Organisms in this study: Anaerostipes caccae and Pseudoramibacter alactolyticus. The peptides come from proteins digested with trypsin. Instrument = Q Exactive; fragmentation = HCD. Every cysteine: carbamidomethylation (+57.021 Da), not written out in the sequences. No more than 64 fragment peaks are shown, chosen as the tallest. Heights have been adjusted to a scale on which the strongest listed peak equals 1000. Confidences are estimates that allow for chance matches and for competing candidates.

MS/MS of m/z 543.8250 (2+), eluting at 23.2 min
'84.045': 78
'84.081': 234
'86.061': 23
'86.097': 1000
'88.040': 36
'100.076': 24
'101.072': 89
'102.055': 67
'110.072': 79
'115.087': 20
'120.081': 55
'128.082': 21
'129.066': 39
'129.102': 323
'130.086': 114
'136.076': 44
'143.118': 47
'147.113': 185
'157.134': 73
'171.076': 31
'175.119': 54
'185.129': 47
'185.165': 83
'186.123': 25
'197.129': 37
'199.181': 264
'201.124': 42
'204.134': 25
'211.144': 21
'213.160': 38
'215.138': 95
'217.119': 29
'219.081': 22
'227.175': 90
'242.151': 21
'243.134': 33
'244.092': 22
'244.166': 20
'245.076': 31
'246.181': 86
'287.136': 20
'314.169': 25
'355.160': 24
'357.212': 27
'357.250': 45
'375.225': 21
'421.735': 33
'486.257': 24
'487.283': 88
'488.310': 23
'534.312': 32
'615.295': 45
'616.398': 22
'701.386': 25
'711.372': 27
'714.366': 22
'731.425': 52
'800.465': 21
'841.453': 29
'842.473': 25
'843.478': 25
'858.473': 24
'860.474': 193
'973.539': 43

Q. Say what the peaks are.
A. 147.11: y1+, 246.18: y2+, 375.23: y3+, 488.31: y4+, 616.40: y5+, 731.43: y6+, 860.47: y7+, 973.54: y8+, 487.28: y8++, 227.18: b2+, 841.45: b7+, 129.10: y1-H2O+, 130.09: y1-NH3+, 357.21: y3-H2O+, 842.47: y7-H2O+, 421.74: y7-H2O++, 199.18: a2+, 215.14: internal LE-CO, 243.13: internal LE, 245.08: internal ED, 486.26: internal LEDK, 84.05: imm E-H2O, 84.08: imm K-NH3, 86.10: imm L/I, 88.04: imm D, 102.06: imm E, 843.48: y7-H2O+ iso1

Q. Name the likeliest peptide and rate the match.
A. LLEDKLEVK
Conf.: very high, 99%
Could also be: none in contention

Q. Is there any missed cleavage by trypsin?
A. 1, on the C-terminal side of K5.